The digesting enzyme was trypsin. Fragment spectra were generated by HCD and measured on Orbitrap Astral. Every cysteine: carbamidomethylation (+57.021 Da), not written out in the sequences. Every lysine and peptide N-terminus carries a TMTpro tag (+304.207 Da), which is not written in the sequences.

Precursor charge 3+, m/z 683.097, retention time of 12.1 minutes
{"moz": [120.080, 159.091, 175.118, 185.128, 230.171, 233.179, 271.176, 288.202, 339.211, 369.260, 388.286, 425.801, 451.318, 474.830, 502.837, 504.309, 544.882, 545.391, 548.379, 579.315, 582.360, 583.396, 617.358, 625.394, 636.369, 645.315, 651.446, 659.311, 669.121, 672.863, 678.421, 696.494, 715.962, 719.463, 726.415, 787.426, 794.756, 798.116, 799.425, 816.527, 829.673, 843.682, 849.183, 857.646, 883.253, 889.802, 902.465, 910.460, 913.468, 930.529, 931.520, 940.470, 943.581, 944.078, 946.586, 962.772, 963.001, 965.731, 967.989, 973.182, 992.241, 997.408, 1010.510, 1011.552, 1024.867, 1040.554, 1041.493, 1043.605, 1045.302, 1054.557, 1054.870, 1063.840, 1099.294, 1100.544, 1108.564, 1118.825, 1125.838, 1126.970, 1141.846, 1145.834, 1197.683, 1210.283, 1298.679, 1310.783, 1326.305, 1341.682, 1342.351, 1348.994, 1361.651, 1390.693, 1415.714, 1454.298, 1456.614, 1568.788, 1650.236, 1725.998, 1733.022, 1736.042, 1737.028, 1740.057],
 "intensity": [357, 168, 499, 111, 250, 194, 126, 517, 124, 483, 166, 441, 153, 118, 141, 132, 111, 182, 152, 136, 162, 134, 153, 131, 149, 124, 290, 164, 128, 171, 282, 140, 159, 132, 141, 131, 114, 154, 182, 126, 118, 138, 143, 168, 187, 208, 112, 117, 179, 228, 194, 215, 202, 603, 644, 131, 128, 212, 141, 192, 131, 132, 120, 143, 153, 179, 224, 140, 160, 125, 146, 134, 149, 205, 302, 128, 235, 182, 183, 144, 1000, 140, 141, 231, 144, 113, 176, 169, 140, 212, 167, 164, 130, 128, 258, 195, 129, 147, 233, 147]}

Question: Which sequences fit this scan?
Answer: KLPGIALELSELR
Match probability: 0.99
Runners-up: -

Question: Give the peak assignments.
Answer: 175.12 y1 | 288.20 y2 | 617.36 y5 | 930.53 y8 | 1043.61 y9 | 1197.68 y11 | 369.26 b1²⁺ | 425.80 b2²⁺ | 502.84 b4²⁺ | 651.45 b7²⁺ | 715.96 b8²⁺ | 271.18 y2-NH3

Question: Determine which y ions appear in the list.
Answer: y1, y2, y5, y8, y9 and y11.

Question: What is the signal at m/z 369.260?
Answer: m/z 369.260 is due to b1²⁺, that is, the first residue (K), charge 2+.

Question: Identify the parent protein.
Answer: Laminin subunit alpha-1 (LAMA1, P25391), residues 1961 to 1973.

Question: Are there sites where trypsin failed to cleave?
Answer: Cleavage was missed after K1, for a total of 1.